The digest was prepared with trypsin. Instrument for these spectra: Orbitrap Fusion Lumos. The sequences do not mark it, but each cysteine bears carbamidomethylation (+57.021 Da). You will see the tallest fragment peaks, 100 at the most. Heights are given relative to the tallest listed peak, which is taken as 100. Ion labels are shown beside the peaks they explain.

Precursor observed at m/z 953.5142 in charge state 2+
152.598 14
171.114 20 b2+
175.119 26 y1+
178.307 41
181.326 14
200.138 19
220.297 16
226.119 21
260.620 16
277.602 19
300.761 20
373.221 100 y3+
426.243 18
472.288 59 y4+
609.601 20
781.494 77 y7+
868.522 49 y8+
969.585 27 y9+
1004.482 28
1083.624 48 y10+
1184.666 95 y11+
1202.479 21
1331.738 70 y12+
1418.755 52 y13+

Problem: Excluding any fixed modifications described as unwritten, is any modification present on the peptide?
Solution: Yes. On the peptide: oxidation on M5.

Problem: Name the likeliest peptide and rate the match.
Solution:
#1 GLIGM(+15.99)SFTNTSPLVVPTR | 0.99

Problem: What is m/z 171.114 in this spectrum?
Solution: m/z 171.114, ion b2+, the first 2 residues (GL), charge 1+.